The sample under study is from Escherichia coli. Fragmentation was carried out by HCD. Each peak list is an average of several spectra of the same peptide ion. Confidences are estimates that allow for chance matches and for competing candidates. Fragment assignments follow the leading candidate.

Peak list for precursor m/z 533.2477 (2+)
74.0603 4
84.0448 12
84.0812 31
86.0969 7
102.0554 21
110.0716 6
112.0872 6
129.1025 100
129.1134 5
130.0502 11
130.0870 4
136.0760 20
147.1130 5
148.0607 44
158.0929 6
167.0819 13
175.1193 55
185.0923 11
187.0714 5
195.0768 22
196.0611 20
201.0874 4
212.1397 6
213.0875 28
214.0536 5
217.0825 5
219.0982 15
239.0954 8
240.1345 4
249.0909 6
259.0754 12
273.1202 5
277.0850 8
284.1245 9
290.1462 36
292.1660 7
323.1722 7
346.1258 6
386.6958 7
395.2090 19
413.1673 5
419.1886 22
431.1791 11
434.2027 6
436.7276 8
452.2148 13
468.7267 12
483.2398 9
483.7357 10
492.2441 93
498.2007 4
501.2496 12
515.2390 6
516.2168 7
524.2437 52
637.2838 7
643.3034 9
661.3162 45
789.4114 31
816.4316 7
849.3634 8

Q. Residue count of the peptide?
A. The peptide is 8 residues long.

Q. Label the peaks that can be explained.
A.
- y1+, 175.12
- y2+, 290.15
- y3+, 419.19
- y5+, 661.32
- y6+, 789.41
- y6++, 395.21
- y7++, 468.73
- b2+, 277.09
- y1-NH3+, 158.09
- y2-NH3+, 273.12
- y5-H2O+, 643.30
- y6-NH3++, 386.70
- y7-CH4SO++, 436.73
- b2-CH4SO+, 213.09
- b2-H2O+, 259.08
- b4-H2O+, 516.22
- a1+, 102.06
- a2+, 249.09
- p-CH4SO++, 501.25
- p-H2O++, 524.24
- imm(E-H2O), 84.04
- imm(K-NH3), 84.08
- imm(L/I), 86.10
- imm(R-NH3), 112.09
- imm(R), 129.11

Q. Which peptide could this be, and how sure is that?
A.
1) EM(ox)KELEDR 99%

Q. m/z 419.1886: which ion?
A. The ion y3+ accounts for m/z 419.1886: the last 3 residues (EDR), charge 1+.